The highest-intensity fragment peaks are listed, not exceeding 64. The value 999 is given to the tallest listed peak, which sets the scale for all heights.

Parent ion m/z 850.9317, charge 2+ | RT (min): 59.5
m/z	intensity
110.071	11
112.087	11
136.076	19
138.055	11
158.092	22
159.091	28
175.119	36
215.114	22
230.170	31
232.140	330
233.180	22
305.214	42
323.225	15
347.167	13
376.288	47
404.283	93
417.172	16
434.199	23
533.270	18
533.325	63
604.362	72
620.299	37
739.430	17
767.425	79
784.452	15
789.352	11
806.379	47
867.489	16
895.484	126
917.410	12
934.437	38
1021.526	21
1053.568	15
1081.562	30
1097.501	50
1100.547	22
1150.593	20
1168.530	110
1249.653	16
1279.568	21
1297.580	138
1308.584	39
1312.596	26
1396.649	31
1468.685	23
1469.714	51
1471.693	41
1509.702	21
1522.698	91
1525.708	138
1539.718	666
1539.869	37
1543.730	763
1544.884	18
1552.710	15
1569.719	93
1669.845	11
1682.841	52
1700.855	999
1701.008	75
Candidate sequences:
1. [TMTpro]-VEAYQWSVSDGR (confidence 99%)
Formula: C69[13C]7H114N18[15N]2O24; Calculated mass: 1699.8490 Da; Mass error: -0.1 ppm; Backbone bonds with an ion: 11 of 11; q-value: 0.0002; Residues whose order the peaks leave open: none
What each peak is: precursor at 1700.855 | y2 at 232.140 | y11 at 1297.580 | b5 at 895.484 | y10 at 1168.530 | b1 at 404.283 | b4 at 767.425 | b3 at 604.362 | b2 at 533.325 | b10 at 1469.714 | y9 at 1097.501 | y7 at 806.379 | a1 at 376.288 | intact tag at 305.214 | y8 at 934.437 | y6 at 620.299 | y1 at 175.119 | b6 at 1081.562 | imm W at 159.091 | y4 at 434.199 | y1-NH3 at 158.092 | y2-NH3 at 215.114 | y11-H2O at 1279.568 | b7-H2O at 1150.593 | imm Y at 136.076 | y5 at 533.270 | a4 at 739.430 | a5 at 867.489 | y4-NH3 at 417.172 | b8-H2O at 1249.653 | a6 at 1053.568 | y3 at 347.167 | y8-NH3 at 917.410 | imm R-NH3 at 112.087 | y7-NH3 at 789.352

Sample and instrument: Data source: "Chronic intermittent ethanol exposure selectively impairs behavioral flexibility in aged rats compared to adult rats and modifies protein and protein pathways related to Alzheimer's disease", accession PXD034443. The analysed material came from Rattus norvegicus. Conditions of this sample: material: hippocampus; time: aged (70 weeks old at start); tmt mix: ethanol gavage and water gavage rats; fraction: 22. Protein cleavage by trypsin. The instrument in this experiment was Q Exactive HF.